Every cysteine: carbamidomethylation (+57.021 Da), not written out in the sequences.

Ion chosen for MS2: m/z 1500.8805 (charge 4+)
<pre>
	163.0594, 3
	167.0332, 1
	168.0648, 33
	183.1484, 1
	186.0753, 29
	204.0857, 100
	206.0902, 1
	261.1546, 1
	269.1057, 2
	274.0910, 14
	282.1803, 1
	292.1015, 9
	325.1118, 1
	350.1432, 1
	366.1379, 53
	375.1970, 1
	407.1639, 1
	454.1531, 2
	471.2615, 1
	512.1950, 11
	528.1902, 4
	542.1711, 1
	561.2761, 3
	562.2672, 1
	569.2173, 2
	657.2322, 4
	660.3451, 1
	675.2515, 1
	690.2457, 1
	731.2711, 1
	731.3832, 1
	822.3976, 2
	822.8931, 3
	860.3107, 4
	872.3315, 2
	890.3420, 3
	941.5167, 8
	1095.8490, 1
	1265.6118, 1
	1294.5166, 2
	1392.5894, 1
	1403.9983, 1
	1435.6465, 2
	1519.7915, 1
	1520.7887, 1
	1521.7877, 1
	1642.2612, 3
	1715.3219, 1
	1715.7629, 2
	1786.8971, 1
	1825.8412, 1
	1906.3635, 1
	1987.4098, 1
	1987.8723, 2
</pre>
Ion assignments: no assignments
Plausible peptides: none found

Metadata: Protease used: trypsin. Method used for fragmentation: HCD.